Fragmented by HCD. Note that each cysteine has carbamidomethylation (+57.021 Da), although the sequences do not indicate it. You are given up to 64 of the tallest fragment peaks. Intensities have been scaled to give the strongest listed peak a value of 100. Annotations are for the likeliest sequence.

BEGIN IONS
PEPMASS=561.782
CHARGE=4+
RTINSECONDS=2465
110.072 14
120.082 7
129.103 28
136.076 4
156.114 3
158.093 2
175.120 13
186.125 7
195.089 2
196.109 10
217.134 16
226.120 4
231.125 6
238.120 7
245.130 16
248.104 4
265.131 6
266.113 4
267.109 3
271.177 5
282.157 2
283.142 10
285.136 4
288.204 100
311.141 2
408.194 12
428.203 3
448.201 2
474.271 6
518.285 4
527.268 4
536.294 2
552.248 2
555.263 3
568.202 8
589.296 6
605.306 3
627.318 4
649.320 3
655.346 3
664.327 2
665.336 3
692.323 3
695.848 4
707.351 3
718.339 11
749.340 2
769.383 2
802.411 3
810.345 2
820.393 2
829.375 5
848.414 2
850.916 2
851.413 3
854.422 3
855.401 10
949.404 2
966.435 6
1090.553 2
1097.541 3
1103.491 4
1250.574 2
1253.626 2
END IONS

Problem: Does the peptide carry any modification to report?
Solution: The answer is no.

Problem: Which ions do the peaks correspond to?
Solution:
mz,ion
288.20,y2
245.13,PF internal
217.13,PF-CO internal
110.07,imm H
175.12,y1
408.19,PFY internal
718.34,y6
283.14,b3-NH3
855.40,y7
186.13,GK internal
120.08,imm F
589.30,y5
474.27,y4
271.18,y2-NH3
527.27,b5-NH3
695.85,y12++
627.32,y11++
136.08,imm Y
285.14,FH internal
555.26,PFYF internal
707.35,b6
692.32,PFYFH internal
428.20,y7++
851.41,y14++ isotope
267.11,HE internal
1097.54,y9
854.42,b7
282.16,b3-H2O
195.09,HG internal
1253.63,y11
850.92,y14++
749.34,PFYFHG internal
448.20,YFH internal
769.38,y13++
158.09,y1-NH3
311.14,FY internal

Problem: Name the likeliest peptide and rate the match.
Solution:
1. NGKPFYFHGVNKHEDADIR, probability 0.99

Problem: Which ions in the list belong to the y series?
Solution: y1, y2, y4, y5, y6, y7, y9, y11, y12, y13 and y14.